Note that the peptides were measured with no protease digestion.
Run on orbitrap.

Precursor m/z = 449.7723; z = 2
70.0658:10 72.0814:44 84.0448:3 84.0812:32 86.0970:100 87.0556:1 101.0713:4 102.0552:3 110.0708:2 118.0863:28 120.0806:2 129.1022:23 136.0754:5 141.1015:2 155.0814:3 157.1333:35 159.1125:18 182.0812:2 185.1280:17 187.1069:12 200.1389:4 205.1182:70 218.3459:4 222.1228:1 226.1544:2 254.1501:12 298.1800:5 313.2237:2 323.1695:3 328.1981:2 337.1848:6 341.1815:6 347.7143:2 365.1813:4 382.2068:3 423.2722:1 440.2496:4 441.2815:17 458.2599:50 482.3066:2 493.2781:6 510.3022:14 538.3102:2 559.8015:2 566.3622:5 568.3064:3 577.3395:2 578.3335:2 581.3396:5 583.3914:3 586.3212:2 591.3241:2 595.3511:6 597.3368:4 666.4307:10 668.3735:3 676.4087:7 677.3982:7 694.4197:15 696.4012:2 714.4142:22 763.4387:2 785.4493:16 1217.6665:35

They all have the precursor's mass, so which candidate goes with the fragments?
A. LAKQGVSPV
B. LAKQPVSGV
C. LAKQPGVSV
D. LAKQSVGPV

Candidate C. Matched ions (b and y): 8 for A, 8 for B, 13 for C and 8 for D.

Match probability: 0.99
Fragment annotation:
mz,ion
118.0863,y1
205.1182,y2
458.2599,y5
586.3212,y6
714.4142,y7
785.4493,y8
185.1280,b2
313.2237,b3
441.2815,b4
595.3511,b6
298.1800,b6++
694.4197,b7
347.7143,b7++
187.1069,y2-H2O
440.2496,y5-H2O
568.3064,y6-H2O
696.4012,y7-H2O
423.2722,b4-H2O
577.3395,b6-H2O
578.3335,b6-NH3
676.4087,b7-H2O
677.3982,b7-NH3
763.4387,b8-H2O
157.1333,a2
666.4307,a7
155.0814,int(PG)
200.1389,int(AK)
254.1501,int(PGV)
328.1981,int(AKQ)
341.1815,int(PGVS)
382.2068,int(QPGV)
70.0658,imm. P
72.0814,imm. V
84.0448,imm. Q-NH3
84.0812,imm. K-NH3
86.0970,imm. L/I
101.0713,imm. Q